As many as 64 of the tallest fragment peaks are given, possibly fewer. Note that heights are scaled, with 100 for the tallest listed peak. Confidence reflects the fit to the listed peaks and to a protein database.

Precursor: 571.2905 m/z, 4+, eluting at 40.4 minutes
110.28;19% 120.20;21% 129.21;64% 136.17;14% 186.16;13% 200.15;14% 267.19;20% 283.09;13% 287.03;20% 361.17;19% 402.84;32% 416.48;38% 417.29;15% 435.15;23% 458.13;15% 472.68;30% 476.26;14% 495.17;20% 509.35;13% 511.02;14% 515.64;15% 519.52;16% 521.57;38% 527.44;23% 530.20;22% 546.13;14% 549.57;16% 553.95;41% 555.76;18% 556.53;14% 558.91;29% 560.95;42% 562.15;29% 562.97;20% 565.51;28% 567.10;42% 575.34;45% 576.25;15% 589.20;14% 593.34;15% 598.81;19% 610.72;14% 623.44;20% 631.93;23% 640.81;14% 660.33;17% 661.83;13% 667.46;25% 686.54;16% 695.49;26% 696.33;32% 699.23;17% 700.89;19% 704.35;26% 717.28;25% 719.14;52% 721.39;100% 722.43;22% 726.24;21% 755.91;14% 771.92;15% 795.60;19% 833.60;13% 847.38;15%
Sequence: [Carbamyl]-RPVIEGHMGELNGKPSTMTGK (favoured)
Neutral mass: 2281.133 Da
Fragment assignments: y1-18 129.21 | y2-18 186.16 | b1 200.15 | b4 509.35 | y10^2+ or b9^2+ 511.02 | b14^3+ 521.57 | b15^3+ 553.95 | b10^2+ 575.34 | y12^2+ or b11^2+ 631.93 | y13^2+ or b18^3+ 660.33 | b6 695.49 | y7-17 704.35 | y7 721.39 | y7 isotope 722.43 | y14^2+ 726.24

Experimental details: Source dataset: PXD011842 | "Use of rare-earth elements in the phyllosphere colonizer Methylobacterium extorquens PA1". Derived from Methylorubrum extorquens PA1. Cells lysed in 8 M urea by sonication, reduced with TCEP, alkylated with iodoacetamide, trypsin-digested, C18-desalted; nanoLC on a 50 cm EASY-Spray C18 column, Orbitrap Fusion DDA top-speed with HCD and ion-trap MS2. Conditions of this sample: strain: PA1; material: bacterial cells; setting: in planta (Arabidopsis thaliana phyllosphere). The proteins had been digested by trypsin. MS/MS on Orbitrap Fusion, fragmentation by HCD. Expect fragment mass errors of up to 0.5 m/z.